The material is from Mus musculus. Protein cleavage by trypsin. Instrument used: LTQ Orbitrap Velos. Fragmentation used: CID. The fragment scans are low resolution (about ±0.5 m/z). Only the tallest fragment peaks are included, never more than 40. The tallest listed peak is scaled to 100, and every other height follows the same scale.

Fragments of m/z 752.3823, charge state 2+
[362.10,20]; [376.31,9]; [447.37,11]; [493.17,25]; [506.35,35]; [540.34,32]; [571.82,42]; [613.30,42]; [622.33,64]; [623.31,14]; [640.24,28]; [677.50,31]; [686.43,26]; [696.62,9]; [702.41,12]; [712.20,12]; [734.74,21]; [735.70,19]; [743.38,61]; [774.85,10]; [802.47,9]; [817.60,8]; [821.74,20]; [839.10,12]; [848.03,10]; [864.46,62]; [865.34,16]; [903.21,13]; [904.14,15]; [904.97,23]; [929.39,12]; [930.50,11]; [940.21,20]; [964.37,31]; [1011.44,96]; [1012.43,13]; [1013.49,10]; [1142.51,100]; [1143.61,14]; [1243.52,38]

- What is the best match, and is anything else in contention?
  1. (+229.16)-FYPNLFMTQN (confidence 99%)

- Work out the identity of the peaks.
  y3 at 362.10, y4 at 493.17, y5 at 640.24, y8 at 964.37, b2 at 540.34, b5 at 864.46, b6 at 1011.44, b7 at 1142.51, b8 at 1243.52, precursor-H2O^2+ at 743.38, b5 isotope at 865.34, b6 isotope at 1012.43, b7 isotope at 1143.61

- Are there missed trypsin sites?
  No missed sites.

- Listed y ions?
  y3, y4, y5 and y8.

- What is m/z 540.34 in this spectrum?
  The m/z 540.34 peak is b2, meaning the first 2 residues (FY), charge 1+.